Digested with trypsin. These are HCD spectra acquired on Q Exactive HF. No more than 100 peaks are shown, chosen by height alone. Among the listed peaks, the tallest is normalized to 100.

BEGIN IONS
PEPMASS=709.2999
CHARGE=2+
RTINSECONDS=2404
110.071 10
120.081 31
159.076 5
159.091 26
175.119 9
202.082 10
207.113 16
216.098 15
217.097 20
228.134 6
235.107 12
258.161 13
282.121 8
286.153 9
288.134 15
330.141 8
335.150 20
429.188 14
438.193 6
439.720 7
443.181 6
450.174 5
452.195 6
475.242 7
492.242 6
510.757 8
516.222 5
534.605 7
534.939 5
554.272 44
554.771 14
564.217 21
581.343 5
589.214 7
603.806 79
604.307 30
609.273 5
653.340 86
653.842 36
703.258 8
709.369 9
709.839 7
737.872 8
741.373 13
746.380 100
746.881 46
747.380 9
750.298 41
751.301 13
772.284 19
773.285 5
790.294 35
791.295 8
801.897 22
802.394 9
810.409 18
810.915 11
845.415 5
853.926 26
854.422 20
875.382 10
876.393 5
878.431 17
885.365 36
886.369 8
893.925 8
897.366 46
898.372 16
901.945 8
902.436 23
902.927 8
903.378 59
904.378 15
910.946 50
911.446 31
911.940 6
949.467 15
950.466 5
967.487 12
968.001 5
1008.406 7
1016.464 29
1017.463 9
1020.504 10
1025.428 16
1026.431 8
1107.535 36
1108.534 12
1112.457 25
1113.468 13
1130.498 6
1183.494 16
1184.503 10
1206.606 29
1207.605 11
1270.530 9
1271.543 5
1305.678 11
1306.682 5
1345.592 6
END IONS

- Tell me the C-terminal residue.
  Residue: arginine (R).

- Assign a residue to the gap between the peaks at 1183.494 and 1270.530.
  Difference 87.036, in line with serine (S) (residue mass 87.032).

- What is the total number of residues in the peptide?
  11 amino acid residues.

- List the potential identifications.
  FSASQFWNDC(+57.02)R, 0.99

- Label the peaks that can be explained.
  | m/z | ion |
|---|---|
| 120.08 | imm. F |
| 159.09 | imm. W |
| 175.12 | y1 |
| 207.11 | a2 |
| 217.10 | b2-H2O |
| 235.11 | b2 |
| 288.13 | b3-H2O |
| 335.15 | y2 |
| 450.17 | y3 |
| 564.22 | y4 |
| 750.30 | y5 |
| 751.30 | y5 13C |
| 897.37 | y6 |
| 898.37 | y6 13C |
| 1008.41 | y7-NH3 |
| 1025.43 | y7 |
| 1026.43 | y7 13C |
| 1112.46 | y8 |
| 1113.47 | y8 13C |
| 1183.49 | y9 |
| 1184.50 | y9 13C |
| 1270.53 | y10 |
| 1271.54 | y10 13C |

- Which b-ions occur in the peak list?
  b2.

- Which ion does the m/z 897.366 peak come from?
  You are looking at y6 at m/z 897.366, which corresponds to the last 6 residues (FWNDCR), charge 1+.

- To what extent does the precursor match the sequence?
  The expected m/z is 709.3013, making the error -2.0 ppm.

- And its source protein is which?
  long-chain-fatty-acid--CoA ligase (F2P81_009300, A0A6A4SUB2), residues 527 to 537 (other genes whose proteins hold it: 4).